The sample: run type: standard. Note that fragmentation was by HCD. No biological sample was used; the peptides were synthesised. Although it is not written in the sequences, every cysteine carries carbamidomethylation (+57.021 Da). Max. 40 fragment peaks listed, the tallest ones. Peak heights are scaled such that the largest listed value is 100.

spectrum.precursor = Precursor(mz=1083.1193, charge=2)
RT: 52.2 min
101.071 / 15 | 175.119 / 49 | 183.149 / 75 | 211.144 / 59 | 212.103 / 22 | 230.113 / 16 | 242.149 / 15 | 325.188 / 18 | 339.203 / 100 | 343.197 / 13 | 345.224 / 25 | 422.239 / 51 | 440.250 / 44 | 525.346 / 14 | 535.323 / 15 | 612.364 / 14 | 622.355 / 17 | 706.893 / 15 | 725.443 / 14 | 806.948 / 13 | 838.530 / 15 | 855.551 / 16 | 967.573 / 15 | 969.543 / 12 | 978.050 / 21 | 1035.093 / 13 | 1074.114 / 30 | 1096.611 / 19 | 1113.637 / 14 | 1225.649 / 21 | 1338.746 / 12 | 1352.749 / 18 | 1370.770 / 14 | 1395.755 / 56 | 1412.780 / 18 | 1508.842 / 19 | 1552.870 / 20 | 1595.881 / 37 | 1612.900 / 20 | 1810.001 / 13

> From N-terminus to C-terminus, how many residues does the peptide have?
19 amino acid residues.

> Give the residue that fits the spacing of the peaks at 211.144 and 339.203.
They sit 128.059 apart, and that matches glutamine (Q) (residue mass 128.059).

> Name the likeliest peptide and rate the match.
  PLQTLSLGLEEELLQRGIR | 99%

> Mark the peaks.
y_1 = 175.119, y_3 = 345.224, y_7 = 855.551, y_9 = 1113.637, y_12 = 1412.780, y_12++ = 706.893, y_14 = 1612.900, y_14++ = 806.948, y_17++ = 978.050, b_2 = 211.144, b_3 = 339.203, b_4 = 440.250, y_6-NH3 = 725.443, y_7-NH3 = 838.530, y_8-NH3 = 967.573, y_9-NH3 = 1096.611, y_10-NH3 = 1225.649, y_11-NH3 = 1338.746, y_12-NH3 = 1395.755, y_13-NH3 = 1508.842, y_14-NH3 = 1595.881, y_16-NH3 = 1810.001, y_17-NH3++ = 969.543, b_4-H2O = 422.239, b_5-H2O = 535.323, b_6-H2O = 622.355, a_2 = 183.149, precursor-H2O++ = 1074.114, internal QT-H2O = 212.103, internal QT = 230.113, internal LQ = 242.149, internal LQT-H2O = 325.188, internal LQT = 343.197, Q immonium = 101.071

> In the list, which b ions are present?
b2, b3 and b4.

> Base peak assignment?
What appears at m/z 339.203 is b_3, namely the first 3 residues (PLQ), charge 1+.

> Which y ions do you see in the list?
y1, y3, y7, y9, y12, y14 and y17.